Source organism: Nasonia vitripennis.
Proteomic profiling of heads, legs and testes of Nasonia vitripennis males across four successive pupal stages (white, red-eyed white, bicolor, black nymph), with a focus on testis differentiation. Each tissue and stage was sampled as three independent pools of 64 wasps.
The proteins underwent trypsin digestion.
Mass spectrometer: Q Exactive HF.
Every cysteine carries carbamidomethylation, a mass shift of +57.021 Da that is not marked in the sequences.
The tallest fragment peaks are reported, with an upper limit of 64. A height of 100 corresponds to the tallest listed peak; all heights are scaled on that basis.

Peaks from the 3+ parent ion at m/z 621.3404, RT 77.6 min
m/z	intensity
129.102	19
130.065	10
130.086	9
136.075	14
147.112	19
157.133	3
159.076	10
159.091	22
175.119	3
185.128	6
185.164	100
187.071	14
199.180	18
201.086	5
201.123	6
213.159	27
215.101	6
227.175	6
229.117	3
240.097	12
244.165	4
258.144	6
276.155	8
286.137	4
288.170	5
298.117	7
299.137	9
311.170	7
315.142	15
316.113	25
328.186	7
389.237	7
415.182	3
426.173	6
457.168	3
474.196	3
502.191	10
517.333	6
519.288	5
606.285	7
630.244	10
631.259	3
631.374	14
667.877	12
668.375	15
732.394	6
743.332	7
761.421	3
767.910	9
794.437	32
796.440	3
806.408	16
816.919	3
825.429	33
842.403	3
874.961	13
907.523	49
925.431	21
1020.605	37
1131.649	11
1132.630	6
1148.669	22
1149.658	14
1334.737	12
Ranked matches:
1. IVDAEWQILYNKLEK, 99%
Chemical formula: C87H136N20O25 | Precursor mass error: +0.4 ppm | Share of listed intensity explained: 78% | Bonds covered: 14 of 14 | Protein: T-complex protein 1 subunit eta (A0A7M6UCQ1) | Location: 265-279 | Protein's organism: Nasonia vitripennis | Measured neutral mass: 1860.999 Da
Matched peaks:
| m/z | ion |
|---|---|
| 147.112 | y1 +K |
| 276.155 | y2 +E |
| 389.237 | y3 +L |
| 517.333 | y4 +K |
| 631.374 | y5 +N |
| 794.437 | y6 +Y |
| 907.523 | y7 +L |
| 1020.605 | y8 +I |
| 1148.669 | y9 +Q |
| 1334.737 | y10 +W |
| 667.877 | y10(2+) |
| 732.394 | y11(2+) +E |
| 767.910 | y12(2+) +A |
| 825.429 | y13(2+) +D |
| 874.961 | y14(2+) +V |
| 213.159 | b2 +IV |
| 328.186 | b3 +D |
| 842.403 | b7 |
| 129.102 | y1-H2O |
| 130.086 | y1-NH3 |
| 258.144 | y2-H2O |
| 1131.649 | y9-NH3 |
| 816.919 | y13-NH3(2+) |
| 185.164 | a2 |
| 159.076 | internal DA-CO |
| 187.071 | internal DA |
| 199.180 | internal IL-CO |
| 201.086 | internal AE |
| 215.101 | internal VD |
| 227.175 | internal IL |
| 286.137 | internal VDA |
| 315.142 | internal WQ |
| 316.113 | internal DAE |
| 415.182 | internal VDAE |
| 502.191 | internal DAEW |
| 519.288 | internal LYNK |
| 136.075 | immonium Y |
| 159.091 | immonium W |
| 668.375 | y10(2+) iso1 |